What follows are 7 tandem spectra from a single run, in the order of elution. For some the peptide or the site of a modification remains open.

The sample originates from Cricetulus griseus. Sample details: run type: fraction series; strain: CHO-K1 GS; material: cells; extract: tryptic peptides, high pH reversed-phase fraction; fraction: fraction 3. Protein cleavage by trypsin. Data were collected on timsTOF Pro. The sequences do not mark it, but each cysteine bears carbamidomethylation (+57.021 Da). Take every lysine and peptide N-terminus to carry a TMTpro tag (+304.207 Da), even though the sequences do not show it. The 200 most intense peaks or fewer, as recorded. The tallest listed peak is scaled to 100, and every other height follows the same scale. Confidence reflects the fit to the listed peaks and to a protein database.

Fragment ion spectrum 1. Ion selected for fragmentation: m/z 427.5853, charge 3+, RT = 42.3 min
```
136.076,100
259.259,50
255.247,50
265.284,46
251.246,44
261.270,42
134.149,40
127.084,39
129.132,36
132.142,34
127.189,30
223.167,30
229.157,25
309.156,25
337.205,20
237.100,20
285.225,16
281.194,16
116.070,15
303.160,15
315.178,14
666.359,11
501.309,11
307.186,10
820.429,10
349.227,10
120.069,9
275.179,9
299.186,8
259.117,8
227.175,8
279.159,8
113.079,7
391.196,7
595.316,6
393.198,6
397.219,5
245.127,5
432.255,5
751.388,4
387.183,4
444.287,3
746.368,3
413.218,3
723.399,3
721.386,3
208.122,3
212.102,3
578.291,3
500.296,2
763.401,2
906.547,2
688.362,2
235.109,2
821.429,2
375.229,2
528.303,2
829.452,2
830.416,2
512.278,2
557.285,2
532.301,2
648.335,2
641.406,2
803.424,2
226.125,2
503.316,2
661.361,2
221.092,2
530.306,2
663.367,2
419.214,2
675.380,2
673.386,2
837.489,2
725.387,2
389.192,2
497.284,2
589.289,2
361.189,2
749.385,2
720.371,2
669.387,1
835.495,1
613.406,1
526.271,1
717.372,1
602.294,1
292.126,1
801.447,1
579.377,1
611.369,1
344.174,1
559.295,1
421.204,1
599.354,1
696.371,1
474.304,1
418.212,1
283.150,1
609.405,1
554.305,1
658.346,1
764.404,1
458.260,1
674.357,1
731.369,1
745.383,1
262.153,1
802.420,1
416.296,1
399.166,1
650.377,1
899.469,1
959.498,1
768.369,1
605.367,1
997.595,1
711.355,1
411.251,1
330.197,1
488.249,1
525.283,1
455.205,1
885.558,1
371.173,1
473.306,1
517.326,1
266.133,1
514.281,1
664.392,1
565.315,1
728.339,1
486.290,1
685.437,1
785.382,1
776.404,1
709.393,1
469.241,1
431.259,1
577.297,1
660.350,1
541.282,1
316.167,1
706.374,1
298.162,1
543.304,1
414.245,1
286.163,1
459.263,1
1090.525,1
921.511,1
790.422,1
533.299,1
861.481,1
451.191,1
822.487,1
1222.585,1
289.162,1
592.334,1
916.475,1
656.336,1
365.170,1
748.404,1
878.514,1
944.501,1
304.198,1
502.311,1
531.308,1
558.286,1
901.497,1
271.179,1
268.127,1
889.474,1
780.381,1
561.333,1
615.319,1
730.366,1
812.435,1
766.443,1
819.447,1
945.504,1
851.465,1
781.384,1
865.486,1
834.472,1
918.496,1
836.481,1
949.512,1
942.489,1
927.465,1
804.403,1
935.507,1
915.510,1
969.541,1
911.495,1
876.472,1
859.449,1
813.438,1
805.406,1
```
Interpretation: RGPAYGLSR, probability 90%
Modifications: only the fixed ones
Precursor error: +1.5 ppm
Explained intensity: 28%
Annotated peaks:
y2: 262.15
y3: 375.23
y4: 432.26
y5: 595.32
y5^2: 298.16
y6: 666.36
y7: 763.40
y8: 820.43
y2-17: 245.13
y4-18: 414.25
y4-17^2: 208.12
y5-18: 577.30
y5-17: 578.29
y5-18^2: 289.16
y6-18: 648.34
y7-18: 745.38
y7-17: 746.37
y8-18: 802.42
b2-17: 501.31
b3-18^2: 299.19
b4-17: 669.39
b6-17: 889.47
internal-AYG: 292.13
internal-YGLS: 421.20
Imm-Y: 136.08
tag reporter: 129.13
tag reporter: 132.14
tag reporter: 134.15
b2-17 13C: 502.31
y7 13C: 764.40
y8 13C: 821.43

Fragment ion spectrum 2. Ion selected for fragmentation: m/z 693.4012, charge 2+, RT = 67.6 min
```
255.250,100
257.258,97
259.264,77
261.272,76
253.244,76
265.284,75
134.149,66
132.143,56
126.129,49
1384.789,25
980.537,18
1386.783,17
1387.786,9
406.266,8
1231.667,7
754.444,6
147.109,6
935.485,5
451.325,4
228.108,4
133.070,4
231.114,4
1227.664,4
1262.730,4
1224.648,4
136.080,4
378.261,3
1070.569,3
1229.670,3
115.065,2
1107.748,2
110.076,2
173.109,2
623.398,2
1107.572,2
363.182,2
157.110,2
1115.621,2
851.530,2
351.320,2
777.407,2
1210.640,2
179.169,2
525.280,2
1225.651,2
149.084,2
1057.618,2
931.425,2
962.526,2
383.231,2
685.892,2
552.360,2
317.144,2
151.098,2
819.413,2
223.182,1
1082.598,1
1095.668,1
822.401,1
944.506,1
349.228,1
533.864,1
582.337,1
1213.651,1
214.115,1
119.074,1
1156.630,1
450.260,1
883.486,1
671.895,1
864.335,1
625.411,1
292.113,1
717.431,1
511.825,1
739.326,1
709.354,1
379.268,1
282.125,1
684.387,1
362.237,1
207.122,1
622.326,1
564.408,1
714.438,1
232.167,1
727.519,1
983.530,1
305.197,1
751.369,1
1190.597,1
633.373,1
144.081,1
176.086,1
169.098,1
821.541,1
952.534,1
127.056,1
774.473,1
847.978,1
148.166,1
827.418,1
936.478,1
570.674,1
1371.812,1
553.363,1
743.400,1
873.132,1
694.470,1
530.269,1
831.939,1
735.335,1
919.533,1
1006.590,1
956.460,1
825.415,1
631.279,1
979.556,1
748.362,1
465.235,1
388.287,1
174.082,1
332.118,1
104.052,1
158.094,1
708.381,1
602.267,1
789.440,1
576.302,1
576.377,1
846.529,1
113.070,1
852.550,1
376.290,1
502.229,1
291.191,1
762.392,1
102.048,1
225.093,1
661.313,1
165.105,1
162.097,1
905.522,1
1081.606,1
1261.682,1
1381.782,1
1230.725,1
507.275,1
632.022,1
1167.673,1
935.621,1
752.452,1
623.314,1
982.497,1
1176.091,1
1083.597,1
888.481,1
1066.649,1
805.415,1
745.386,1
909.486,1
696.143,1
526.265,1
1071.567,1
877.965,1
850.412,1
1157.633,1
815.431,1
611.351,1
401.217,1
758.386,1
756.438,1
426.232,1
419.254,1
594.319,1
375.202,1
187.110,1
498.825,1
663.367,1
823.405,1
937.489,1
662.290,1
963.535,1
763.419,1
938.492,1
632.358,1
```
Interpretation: TPEMATK, probability 85%
Modifications: only the fixed ones
Precursor error: -0.2 ppm
Explained intensity: 24%
Annotated peaks:
y1: 451.33
y2: 552.36
y3: 623.40
y4: 754.44
y5: 883.49
y6: 980.54
b1: 406.27
b3: 632.36
b6: 935.49
y6-18: 962.53
b4-18: 745.39
a1: 378.26
parent-18^2: 684.39
Imm-M: 104.05
tag reporter: 126.13
tag reporter: 132.14
tag reporter: 134.15
a1 13C: 379.27
y2 13C: 553.36
y6-18 13C: 963.54

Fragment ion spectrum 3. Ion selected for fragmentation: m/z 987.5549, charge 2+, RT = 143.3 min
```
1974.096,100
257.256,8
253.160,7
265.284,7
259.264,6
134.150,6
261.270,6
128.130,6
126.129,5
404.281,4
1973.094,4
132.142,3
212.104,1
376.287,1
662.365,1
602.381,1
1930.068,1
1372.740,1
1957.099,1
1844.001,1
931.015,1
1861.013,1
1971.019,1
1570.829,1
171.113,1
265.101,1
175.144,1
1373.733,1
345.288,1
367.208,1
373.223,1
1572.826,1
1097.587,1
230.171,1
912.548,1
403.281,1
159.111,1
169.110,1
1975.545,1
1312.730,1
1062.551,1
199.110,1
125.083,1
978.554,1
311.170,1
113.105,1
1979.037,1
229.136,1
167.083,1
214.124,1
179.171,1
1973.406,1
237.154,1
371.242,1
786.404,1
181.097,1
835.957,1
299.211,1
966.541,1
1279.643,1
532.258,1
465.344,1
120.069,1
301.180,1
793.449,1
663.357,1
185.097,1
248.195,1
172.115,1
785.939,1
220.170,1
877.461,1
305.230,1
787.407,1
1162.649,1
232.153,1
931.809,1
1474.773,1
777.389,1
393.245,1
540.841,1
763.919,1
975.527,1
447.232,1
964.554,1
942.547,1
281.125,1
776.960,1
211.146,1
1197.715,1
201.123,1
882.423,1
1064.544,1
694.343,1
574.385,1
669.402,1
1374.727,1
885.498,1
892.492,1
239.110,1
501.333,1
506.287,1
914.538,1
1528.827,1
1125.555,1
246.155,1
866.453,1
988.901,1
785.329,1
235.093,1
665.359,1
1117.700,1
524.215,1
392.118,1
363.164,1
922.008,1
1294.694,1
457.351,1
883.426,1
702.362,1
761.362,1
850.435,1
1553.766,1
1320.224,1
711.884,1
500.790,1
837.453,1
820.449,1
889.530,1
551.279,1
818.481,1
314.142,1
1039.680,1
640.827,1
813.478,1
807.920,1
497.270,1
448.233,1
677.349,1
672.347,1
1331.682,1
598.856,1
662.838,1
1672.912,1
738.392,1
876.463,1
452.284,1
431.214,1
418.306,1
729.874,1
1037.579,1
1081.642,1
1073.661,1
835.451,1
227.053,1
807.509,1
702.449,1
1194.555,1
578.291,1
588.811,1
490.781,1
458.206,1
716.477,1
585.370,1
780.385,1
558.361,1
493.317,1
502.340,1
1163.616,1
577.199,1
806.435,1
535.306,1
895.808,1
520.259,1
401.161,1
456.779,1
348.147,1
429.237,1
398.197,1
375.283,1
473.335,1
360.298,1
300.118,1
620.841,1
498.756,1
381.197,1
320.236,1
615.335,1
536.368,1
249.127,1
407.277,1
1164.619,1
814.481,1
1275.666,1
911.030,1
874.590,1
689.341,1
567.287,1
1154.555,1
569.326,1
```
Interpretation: VPTPNVSVVDLTCRL, probability 60%
Annotated peaks:
y5: 662.37
y6: 777.39
y7: 876.46
y8: 975.53
y9: 1062.55
y11: 1275.67
y12: 1372.74
y14: 1570.83
b1: 404.28
b2: 501.33
b3: 602.38
b5: 813.48
b6: 912.55
b9: 1197.72
b10: 1312.73
b14^2: 922.01
y3-17: 431.21
y4-17: 532.26
b8-17: 1081.64
a1: 376.29
a2: 473.34
a3: 574.39
parent-18^2: 978.55
parent: 1974.10
tag reporter: 126.13
tag reporter: 128.13
tag reporter: 132.14
tag reporter: 134.15
b2 13C: 502.34
b5 13C: 814.48
y12 13C: 1373.73
y12 13C2: 1374.73

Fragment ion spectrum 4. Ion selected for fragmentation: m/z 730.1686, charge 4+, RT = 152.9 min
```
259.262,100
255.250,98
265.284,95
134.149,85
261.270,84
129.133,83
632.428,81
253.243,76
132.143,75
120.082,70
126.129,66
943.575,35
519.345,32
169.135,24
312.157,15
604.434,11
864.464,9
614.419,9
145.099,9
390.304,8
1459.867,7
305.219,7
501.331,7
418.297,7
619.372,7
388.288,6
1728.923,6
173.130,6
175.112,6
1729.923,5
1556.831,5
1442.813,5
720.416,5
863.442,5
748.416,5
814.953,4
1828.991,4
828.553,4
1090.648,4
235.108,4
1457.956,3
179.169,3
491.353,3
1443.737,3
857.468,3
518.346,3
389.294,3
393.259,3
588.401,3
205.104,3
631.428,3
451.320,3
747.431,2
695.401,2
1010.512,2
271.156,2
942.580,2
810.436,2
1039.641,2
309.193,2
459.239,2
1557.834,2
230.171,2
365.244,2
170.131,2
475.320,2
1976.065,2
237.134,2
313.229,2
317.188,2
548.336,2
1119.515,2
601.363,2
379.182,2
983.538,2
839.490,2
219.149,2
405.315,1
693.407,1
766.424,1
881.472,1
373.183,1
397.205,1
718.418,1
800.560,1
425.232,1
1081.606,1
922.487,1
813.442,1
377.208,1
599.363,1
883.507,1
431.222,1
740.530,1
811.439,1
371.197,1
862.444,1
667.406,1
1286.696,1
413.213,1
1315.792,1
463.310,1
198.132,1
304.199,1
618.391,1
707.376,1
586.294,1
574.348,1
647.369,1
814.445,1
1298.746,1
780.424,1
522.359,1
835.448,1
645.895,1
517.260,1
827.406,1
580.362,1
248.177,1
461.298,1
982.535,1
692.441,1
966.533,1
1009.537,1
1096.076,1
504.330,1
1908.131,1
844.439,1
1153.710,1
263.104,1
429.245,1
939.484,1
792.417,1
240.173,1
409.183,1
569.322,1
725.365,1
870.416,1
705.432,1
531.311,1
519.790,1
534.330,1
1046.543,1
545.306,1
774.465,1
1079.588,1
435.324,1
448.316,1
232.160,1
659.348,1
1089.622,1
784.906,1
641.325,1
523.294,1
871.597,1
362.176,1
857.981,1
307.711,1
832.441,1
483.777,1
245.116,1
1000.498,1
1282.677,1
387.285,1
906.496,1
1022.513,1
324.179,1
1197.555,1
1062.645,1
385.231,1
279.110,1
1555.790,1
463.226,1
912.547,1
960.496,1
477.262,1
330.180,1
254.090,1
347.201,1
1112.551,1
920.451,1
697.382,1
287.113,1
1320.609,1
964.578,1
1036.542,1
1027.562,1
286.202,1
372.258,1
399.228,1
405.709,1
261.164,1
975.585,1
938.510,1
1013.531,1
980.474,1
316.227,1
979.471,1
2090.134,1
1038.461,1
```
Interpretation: ITLPVDFVT(-h2o)ADKFDENAK, probability 35%; else ITLPVDFVTAD(-h2o)KFDENAK, probability 30%; else ITLPVDFVTADKFD(-h2o)ENAK, probability 20%
Annotated peaks (best match):
y1: 451.32
y2: 522.36
y10: 1728.92
y13^3: 697.38
b1: 418.30
b2: 519.35
b3: 632.43
b5: 828.55
b6: 943.58
b7: 1090.65
y3-18: 618.39
y3-17: 619.37
y4-18: 747.43
y4-17: 748.42
y5-18: 862.44
y5-17: 863.44
y6-18: 1009.54
y6-17: 1010.51
y7-17: 1442.81
y8-18: 1556.83
y9-17^2: 814.95
y13-18^2: 1036.54
b2-18: 501.33
b3-18: 614.42
a1: 390.30
a2: 491.35
a3: 604.43
a5: 800.56
a7: 1062.65
internal-PVD: 312.16
internal-FVT(-h2o): 330.18
internal-PVDFVT(-h2o): 641.33
internal-DKF: 695.40
Imm-F: 120.08
tag reporter: 126.13
tag reporter: 129.13
tag reporter: 132.14
tag reporter: 134.15
y8-18 13C: 1557.83
y10 13C: 1729.92

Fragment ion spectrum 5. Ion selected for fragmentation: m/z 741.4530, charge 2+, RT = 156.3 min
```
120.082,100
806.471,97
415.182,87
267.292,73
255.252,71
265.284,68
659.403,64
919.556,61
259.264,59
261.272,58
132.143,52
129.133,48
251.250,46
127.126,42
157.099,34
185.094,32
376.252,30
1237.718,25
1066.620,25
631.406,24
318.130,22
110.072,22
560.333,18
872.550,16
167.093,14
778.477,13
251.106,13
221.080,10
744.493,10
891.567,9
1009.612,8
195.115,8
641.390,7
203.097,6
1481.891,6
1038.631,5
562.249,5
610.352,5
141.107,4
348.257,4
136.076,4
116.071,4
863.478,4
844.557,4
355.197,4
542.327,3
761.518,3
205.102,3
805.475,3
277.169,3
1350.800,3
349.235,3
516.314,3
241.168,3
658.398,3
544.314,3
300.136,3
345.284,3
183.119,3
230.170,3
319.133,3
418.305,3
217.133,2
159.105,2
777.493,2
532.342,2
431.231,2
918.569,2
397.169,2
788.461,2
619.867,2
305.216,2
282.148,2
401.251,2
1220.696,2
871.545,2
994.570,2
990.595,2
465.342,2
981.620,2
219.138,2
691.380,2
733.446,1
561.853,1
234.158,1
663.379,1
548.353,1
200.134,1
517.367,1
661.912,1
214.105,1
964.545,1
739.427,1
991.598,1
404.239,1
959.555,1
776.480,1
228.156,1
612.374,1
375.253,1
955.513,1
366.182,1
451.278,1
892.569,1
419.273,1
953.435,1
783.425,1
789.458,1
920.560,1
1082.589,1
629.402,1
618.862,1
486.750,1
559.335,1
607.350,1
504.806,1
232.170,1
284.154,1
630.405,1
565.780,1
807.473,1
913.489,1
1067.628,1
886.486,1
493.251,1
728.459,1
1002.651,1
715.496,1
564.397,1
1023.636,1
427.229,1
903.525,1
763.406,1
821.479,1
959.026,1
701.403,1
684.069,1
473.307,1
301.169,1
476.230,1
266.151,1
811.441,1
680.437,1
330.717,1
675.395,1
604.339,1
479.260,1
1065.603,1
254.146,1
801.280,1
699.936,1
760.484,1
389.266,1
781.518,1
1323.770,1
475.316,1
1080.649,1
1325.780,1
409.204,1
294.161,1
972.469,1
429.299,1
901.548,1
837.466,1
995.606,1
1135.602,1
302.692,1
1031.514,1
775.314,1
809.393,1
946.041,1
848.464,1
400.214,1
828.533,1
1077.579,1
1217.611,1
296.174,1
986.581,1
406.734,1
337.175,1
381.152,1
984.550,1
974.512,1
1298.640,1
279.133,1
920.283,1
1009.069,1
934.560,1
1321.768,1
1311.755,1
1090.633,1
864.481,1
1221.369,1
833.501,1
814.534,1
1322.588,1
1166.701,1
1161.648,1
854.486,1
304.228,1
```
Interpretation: LVNLQHLDLL, probability 85%
Modifications: only the fixed ones
Precursor error: -1.6 ppm
Explained intensity: 18%
Annotated peaks:
y5: 610.35
b1: 418.31
b2: 517.37
b3: 631.41
b4: 744.49
b5: 872.55
b6: 1009.61
b7^2: 561.85
b8: 1237.72
b9: 1350.80
y7-18: 833.50
b8-17: 1220.70
a5: 844.56
a6: 981.62
parent: 1481.89
Imm-H: 110.07
tag ion: 305.22
tag reporter: 127.13
tag reporter: 129.13
tag reporter: 132.14

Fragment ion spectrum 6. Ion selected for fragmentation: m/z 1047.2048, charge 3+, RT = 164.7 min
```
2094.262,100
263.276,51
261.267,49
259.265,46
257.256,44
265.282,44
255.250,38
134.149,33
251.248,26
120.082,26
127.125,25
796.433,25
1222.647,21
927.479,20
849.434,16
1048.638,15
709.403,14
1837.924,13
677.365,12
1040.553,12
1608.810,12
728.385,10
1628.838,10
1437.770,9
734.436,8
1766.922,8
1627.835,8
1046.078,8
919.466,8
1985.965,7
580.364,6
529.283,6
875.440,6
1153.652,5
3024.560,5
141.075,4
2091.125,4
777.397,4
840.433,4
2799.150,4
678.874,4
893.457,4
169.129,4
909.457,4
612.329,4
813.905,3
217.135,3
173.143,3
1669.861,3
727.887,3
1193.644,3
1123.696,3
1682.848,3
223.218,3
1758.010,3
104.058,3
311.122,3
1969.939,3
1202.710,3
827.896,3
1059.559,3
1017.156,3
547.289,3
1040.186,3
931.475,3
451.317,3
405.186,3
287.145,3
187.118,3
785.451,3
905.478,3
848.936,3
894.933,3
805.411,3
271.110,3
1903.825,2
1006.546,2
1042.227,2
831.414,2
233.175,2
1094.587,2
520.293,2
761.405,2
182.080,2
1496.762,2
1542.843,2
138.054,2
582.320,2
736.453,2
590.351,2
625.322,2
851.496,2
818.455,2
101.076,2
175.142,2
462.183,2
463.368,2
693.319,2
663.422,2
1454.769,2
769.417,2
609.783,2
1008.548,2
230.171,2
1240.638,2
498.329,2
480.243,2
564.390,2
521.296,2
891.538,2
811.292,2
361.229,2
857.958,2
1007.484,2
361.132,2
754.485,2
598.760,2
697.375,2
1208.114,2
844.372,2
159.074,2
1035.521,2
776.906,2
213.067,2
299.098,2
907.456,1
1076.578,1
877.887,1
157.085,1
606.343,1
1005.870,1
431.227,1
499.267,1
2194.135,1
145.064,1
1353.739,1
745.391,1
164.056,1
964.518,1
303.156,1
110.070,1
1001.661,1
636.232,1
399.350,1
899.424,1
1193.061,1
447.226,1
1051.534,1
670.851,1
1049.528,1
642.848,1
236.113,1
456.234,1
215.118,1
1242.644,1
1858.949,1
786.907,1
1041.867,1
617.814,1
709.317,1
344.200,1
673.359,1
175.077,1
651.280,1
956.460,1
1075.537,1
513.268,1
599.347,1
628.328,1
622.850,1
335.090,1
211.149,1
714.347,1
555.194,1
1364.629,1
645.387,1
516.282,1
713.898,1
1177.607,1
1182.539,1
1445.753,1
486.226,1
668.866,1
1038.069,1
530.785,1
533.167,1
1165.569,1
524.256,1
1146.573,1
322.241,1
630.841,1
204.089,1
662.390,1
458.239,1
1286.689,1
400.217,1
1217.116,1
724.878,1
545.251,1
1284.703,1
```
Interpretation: GTVTAANSSFLTDGASAMLIMSEEK, probability 90%
Modifications: only the fixed ones
Precursor error: -4.7 ppm
Explained intensity: 25%
Annotated peaks:
y1: 451.32
y2: 580.36
y3: 709.40
y4: 796.43
y5: 927.48
y6: 1040.55
y7: 1153.65
y8: 1284.70
y8^2: 642.85
b5: 734.44
b8: 1006.55
b10: 1240.64
b11: 1353.74
b12: 1454.77
y5-18: 909.46
y11-17: 1496.76
y12-18^2: 776.91
y12-17^2: 777.40
b4-18: 645.39
b10-18: 1222.65
b12-17: 1437.77
b14-18: 1608.81
b16-18: 1766.92
b17-18: 1837.92
b18-17: 1969.94
Imm-F: 120.08
tag reporter: 127.13
tag reporter: 134.15

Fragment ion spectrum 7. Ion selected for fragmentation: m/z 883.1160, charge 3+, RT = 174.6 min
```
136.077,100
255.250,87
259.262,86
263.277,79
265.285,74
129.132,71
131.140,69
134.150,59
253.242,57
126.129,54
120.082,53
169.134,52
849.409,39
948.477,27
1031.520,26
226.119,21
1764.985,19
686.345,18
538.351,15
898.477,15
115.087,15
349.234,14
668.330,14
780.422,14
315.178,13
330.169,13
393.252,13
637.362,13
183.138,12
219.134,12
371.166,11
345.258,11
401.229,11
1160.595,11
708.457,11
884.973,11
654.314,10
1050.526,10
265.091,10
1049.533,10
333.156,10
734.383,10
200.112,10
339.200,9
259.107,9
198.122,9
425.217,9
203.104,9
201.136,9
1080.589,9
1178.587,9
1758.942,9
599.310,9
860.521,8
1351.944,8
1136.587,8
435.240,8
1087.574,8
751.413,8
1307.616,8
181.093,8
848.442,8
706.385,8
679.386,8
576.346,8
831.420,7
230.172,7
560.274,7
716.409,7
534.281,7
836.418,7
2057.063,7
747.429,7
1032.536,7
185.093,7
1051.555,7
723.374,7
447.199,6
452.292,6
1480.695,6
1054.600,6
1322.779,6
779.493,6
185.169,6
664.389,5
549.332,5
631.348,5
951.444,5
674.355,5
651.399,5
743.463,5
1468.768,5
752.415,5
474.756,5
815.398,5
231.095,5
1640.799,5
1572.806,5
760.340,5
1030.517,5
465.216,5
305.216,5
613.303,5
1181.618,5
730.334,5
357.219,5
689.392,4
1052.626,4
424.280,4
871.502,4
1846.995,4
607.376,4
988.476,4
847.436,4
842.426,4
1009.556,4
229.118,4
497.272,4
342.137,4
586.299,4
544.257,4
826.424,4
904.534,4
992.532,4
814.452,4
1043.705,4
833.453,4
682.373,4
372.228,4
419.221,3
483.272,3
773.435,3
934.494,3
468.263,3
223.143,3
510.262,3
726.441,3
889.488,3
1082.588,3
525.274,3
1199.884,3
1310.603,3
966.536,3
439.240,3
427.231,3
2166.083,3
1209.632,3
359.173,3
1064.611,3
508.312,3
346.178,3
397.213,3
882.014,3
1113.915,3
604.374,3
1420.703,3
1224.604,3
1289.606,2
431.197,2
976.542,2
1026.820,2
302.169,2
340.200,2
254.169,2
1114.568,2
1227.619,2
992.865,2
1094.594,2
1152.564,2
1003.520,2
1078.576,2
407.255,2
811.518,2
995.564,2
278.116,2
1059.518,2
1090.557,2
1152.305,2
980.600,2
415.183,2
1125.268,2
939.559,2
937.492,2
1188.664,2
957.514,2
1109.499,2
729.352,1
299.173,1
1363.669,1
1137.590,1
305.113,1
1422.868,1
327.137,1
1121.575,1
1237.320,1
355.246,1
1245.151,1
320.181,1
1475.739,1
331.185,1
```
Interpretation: MYSYVTEELPQLINANFPVD, probability 90%
Modifications: only the fixed ones
Precursor error: +1.9 ppm
Explained intensity: 33%
Annotated peaks:
y3: 330.17
y11: 1227.62
b2: 599.31
b3: 686.35
b4: 849.41
b5: 948.48
b6: 1049.53
b7: 1178.59
b8: 1307.62
b9: 1420.70
b15: 2057.06
y11-18: 1209.63
b3-18: 668.33
b4-18: 831.42
b6-18: 1031.52
b8-18: 1289.61
internal-INA: 299.17
internal-ANF: 333.16
internal-LPQ: 339.20
internal-NFP: 359.17
internal-NANF: 447.20
Imm-F: 120.08
Imm-Y: 136.08
tag ion: 305.22
tag reporter: 126.13
tag reporter: 129.13
tag reporter: 131.14
tag reporter: 134.15
internal-LPQ 13C: 340.20